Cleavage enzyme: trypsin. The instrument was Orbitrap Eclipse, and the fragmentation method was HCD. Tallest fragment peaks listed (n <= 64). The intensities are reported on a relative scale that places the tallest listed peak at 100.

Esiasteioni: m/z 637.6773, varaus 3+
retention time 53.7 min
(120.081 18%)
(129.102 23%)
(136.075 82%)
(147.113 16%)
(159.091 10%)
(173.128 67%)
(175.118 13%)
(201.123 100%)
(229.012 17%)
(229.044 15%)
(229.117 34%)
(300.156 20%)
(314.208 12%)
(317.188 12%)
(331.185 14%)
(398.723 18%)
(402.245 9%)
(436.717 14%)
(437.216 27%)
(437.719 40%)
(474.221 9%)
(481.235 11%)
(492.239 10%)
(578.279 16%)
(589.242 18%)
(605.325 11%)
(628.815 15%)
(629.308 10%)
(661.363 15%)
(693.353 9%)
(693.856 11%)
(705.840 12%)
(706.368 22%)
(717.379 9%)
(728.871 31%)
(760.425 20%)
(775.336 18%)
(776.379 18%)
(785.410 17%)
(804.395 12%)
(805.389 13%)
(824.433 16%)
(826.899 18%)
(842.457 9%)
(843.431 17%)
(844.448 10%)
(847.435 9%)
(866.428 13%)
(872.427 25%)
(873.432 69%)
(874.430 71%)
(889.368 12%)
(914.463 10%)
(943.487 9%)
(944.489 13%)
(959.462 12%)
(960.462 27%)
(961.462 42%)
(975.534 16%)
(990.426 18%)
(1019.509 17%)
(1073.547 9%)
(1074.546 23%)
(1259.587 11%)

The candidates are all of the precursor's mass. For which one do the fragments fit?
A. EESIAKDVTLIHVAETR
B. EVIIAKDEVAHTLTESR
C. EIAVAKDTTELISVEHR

Option B. The matched b and y ions number 3 for A, 11 for B and 1 for C.

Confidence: confident
Assignments: 175.12 y(1); 492.24 y(4); 605.33 y(5); 706.37 y(6); 843.43 y(7); 914.46 y(8); 629.31 y(11)++; 693.35 y(12)++; 728.87 y(13)++; 785.41 y(14)++; 229.12 b(2); 201.12 a(2); 314.21 a(3); 300.16 int(EVA); 693.86 y(12)++ M+1